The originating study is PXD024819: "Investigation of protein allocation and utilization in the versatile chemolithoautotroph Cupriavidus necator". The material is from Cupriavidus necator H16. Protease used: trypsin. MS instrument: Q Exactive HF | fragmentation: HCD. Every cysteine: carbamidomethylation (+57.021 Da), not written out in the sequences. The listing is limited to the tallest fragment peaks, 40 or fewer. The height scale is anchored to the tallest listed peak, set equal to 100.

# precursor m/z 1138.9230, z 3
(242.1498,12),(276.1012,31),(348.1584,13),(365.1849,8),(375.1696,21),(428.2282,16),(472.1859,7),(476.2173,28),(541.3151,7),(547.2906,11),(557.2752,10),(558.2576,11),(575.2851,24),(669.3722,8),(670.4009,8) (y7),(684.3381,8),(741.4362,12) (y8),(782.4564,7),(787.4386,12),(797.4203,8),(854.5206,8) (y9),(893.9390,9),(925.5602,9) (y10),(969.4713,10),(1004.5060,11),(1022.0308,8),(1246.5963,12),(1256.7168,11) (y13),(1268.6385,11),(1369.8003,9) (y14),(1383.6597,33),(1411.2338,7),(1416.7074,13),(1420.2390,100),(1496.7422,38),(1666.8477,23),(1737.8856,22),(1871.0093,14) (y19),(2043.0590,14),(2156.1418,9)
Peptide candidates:
- SVM[+15.9949]QVPAGM[+15.9949]DVLLGNGSDEIISMLALAAARPGAK (confidence 60%)
Observed mass: 3413.747 Da